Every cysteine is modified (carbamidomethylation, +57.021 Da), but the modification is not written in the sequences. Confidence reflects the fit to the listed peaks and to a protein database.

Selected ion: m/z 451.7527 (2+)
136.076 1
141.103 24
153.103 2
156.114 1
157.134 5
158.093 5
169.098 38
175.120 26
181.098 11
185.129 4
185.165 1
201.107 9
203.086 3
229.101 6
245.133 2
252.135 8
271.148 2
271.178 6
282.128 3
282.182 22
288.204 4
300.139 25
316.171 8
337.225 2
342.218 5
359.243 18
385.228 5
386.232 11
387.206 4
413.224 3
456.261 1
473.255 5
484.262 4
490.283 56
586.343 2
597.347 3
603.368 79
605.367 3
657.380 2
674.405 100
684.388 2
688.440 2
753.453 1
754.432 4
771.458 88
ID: MPALMALR
Confidence: 99%
Modified residues: none
Molecular formula: C39H71N11O9S2
Precursor mass error: +3.4 ppm
Matched intensity: 94%
Protein match: Adenosylhomocysteinase 3 (AHCYL2, Q96HN2)
Position in protein: 208-215
Species: Homo sapiens
Neutral mass: 901.491 Da
Order taken from the database: none
Fragment assignments: 674.405 y6, 771.458 y7, 603.368 y5, 490.283 y4, 169.098 int(PA), 175.120 y1, 300.139 b3, 141.103 int(PA-CO), 282.182 int(PAL), 359.243 y3, 386.232 y7 2+, 201.107 a2, 316.171 int(ALM), 229.101 b2, 271.178 y2-NH3, 157.134 int(AL-CO), 473.255 y4-NH3, 342.218 y3-NH3, 158.093 y1-NH3, 385.228 a4, 288.204 y2, 484.262 int(PALMA), 754.432 y7-NH3, 387.206 int(ALMA), 185.129 int(AL), 413.224 b4, 282.128 b3-H2O, 203.086 int(MA), 597.347 int(PALMAL), 245.133 int(LM), 586.343 y5-NH3, 657.380 y6-NH3

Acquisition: Organism(s): Homo sapiens. Acquired with HCD fragmentation.